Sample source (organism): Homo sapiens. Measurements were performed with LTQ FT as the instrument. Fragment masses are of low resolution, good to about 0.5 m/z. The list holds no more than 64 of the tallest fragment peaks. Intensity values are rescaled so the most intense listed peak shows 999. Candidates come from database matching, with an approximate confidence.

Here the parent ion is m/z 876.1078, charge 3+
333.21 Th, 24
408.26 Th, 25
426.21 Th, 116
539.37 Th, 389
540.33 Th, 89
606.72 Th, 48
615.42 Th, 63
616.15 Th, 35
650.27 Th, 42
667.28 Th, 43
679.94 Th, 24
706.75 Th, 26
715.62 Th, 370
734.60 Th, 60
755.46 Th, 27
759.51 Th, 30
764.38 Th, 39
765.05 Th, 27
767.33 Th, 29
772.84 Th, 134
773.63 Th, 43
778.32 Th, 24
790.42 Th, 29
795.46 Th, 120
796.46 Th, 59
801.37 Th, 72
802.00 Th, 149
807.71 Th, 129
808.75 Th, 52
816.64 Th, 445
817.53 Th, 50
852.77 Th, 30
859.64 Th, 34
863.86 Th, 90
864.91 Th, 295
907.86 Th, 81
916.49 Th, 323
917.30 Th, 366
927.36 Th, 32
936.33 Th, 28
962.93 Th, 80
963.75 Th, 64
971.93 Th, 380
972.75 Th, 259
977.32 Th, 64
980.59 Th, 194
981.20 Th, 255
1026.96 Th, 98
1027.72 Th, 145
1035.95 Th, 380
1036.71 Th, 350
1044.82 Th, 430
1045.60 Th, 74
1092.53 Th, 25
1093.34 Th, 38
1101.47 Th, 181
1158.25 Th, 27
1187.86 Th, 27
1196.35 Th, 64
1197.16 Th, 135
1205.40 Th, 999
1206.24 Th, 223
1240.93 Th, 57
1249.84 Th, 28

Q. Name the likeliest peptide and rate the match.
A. [Ammonia-loss]-QISNLQQSISDAEQRGENALKDAK (confidence 99%)

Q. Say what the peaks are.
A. y3 = 333.21; y7 = 759.51; y11++ = 615.42; y12++ = 679.94; y13++ = 715.62; y15++ = 816.64; y17++ = 916.49; y18++ = 980.59; y19++ = 1044.82; y21++ = 1158.25; b4 = 426.21; b5 = 539.37; b6 = 667.28; b7 = 795.46; b19++ = 1026.96; b22++ = 1205.40; y16-H2O++ = 863.86; b4-H2O = 408.26; b6-NH3 = 650.27; b7-NH3 = 778.32; y14++ or y21+++ = 772.84; y17-H2O++ or y17-NH3++ = 907.86; y10 or y20++ = 1101.47; b5 13C = 540.33; b7 13C = 796.46

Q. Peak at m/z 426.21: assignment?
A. For m/z 426.21, the assignment is b4: the first 4 residues (QISN), charge 1+.

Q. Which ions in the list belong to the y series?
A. y3, y7, y11, y12, y13, y15, y17, y18, y19 and y21.

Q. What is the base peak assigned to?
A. Ion: b22++. m/z: 1205.40. Corresponds to the first 22 residues (QISNLQQSISDAEQRGENALKD), charge 2+.